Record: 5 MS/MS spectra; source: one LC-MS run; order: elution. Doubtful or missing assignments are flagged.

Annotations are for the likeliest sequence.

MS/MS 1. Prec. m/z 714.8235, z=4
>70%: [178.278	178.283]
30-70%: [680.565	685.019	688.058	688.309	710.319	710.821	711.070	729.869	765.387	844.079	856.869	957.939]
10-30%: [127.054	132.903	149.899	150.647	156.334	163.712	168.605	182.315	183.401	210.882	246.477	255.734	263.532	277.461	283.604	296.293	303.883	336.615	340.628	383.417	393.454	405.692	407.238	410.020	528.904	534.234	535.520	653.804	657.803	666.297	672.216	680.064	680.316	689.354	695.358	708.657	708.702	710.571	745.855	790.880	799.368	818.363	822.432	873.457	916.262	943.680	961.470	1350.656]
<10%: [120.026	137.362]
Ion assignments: none
Putative peptide: no reliable match
Precursor neutral mass: 2855.265 Da

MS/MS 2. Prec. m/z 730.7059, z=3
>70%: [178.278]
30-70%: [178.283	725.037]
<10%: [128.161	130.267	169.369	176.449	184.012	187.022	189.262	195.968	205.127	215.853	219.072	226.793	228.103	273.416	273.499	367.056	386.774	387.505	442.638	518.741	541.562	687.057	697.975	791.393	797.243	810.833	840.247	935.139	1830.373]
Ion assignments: none
Putative peptide: unknown
Precursor neutral mass: 2189.096 Da

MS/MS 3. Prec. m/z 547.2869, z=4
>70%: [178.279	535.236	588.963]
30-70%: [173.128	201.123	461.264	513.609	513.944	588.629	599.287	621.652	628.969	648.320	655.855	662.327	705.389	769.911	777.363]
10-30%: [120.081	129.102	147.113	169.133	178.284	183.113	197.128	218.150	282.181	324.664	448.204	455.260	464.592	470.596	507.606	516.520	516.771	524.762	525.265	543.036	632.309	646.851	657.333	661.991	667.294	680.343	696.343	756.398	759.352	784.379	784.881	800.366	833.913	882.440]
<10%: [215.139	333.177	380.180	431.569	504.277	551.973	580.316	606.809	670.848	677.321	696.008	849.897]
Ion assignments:
- y1+ +K, 147.113
- y2+ +A, 218.150
- b2+ +VT, 201.123
- y1-H2O+, 129.102
- b2-H2O+, 183.113
- b3-H2O+, 282.181
- a2+, 173.128
Putative peptide: VTVEDLIDWSNARLGQGNAK, probability 0.80
Precursor neutral mass: 2185.118 Da

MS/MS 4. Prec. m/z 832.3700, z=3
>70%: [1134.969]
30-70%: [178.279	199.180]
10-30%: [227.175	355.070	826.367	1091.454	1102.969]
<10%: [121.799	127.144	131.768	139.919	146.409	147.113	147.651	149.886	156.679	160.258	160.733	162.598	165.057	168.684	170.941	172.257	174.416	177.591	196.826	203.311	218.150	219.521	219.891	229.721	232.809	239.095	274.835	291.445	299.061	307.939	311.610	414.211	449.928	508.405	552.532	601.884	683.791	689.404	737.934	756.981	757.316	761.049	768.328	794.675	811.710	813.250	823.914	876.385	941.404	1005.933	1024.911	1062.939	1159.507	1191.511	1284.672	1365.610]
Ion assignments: none
Putative peptide: unidentified
Precursor neutral mass: 2494.088 Da

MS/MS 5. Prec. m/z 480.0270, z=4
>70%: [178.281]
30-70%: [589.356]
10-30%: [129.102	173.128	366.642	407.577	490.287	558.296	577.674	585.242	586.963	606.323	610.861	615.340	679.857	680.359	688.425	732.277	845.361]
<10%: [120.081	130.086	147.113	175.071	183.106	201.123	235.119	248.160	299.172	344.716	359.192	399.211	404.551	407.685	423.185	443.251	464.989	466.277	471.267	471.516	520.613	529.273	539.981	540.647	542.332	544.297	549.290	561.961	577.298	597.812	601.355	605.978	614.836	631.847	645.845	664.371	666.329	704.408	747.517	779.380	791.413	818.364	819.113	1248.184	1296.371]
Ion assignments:
- y1+ +K, 147.113
- y5+, 589.356
- y6+ +V, 688.425
- y6++, 344.716
- y15+++, 577.674
- b11++, 615.340
- y1-H2O+, 129.102
- y1-NH3+, 130.086
- F immonium, 120.081
Putative peptide: EGRPVFLFVPSVSILEK, probability 0.50
Precursor neutral mass: 1916.079 Da

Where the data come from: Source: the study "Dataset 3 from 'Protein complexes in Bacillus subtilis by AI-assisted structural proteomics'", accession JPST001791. The biological material was derived from Bacillus subtilis subsp. subtilis str. 168. The sample: strain: 168; material: cells, soluble proteome; treatment: in-cell crosslinking with DSSO; extract: crosslinked peptides enriched by cation exchange and size exclusion chromatography. Protease: trypsin. The peptides were measured on Orbitrap Fusion Lumos.